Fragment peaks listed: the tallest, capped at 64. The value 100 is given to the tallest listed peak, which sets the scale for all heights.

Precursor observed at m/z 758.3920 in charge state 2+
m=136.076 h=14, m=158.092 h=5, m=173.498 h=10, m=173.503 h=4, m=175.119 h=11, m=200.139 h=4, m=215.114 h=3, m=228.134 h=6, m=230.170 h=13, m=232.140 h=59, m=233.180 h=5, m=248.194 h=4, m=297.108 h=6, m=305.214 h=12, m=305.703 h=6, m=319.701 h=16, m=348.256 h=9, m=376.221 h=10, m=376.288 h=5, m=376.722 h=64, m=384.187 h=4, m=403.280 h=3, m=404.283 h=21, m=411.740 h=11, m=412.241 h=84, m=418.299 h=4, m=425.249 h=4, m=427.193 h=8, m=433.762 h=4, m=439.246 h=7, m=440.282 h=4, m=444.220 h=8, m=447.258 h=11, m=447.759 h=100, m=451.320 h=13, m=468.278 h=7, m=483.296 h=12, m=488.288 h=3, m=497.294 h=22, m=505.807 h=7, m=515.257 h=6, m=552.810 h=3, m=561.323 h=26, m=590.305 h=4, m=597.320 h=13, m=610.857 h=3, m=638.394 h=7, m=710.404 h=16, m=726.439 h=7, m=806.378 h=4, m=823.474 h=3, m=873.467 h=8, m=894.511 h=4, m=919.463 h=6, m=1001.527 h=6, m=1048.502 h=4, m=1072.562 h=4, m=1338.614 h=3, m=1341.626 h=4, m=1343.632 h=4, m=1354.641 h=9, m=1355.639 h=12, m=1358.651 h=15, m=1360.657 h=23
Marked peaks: imm Y = 136.076, y(1)-NH3 = 158.092, y(1) = 175.119, y(2)-NH3 = 215.114, y(2) = 232.140, intact tag = 305.214, y(4)-NH3 = 427.193, a(1) = 440.282, y(4) = 444.220, b(1) = 468.278, y(5) = 515.257, b(2) = 597.320, b(3) = 710.404, y(7) = 806.378, b(4) = 873.467, y(8) = 919.463, b(5) = 1001.527, y(9) = 1048.502, b(6) = 1072.562
Proposed sequence: (+304.21)-YEIYQAPDGR (prob. 99%)
Molecular formula: C62[13C]7H103N15[15N]2O21
Theoretical neutral mass: 1514.7690 Da
Matched intensity: 25%
Cleavages seen: 8 of 9
Source protein: Glutamate receptor ionotropic, delta-1 (Grid1, Q62640)
Observed mass: 1514.769 Da
Order not shown by the fragments: P7-D8

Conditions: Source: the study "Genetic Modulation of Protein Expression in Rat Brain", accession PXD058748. The sample is from Rattus norvegicus. Sample details: material: whole brain. The protease here was trypsin. Acquired on Orbitrap Fusion with HCD.